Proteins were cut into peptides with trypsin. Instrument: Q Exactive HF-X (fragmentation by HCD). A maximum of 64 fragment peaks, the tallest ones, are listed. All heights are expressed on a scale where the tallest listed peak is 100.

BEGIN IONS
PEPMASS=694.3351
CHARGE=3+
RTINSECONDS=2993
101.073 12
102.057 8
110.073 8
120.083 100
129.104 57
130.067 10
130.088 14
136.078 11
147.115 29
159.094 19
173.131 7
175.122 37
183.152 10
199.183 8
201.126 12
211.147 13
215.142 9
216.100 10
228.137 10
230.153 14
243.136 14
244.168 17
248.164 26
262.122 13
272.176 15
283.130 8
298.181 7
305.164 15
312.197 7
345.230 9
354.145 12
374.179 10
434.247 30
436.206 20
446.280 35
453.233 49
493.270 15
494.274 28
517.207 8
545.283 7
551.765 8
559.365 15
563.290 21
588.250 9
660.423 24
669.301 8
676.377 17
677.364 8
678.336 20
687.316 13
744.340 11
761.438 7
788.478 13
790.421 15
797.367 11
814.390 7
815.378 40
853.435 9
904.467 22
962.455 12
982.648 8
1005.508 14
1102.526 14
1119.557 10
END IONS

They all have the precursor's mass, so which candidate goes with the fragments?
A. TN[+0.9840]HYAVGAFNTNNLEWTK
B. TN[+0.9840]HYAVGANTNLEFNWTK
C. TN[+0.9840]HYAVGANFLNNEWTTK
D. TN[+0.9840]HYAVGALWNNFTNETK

Select A (TN[+0.9840]HYAVGAFNTNNLEWTK).

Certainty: probable, 85%
Peak annotations: 147.115: y1; 248.164: y2; 434.247: y3; 563.290: y4; 676.377: y5; 790.421: y6; 904.467: y7; 1005.508: y8; 1119.557: y9; 354.145: b3; 517.207: b4; 588.250: b5; 687.316: b6; 744.340: b7; 815.378: b8; 962.455: b9; 129.104: y1-18; 130.088: y1-17; 230.153: y2-18; 545.283: y4-18; 1102.526: y9-17; 551.765: y9-17^2; 669.301: b6-18; 797.367: b8-18; 215.142: internal LE-28; 216.100: internal NT; 228.137: internal NL; 243.136: internal LE; 262.122: internal FN; 102.057: Imm-E; 110.073: Imm-H; 120.083: Imm-F; 136.078: Imm-Y; 159.094: Imm-W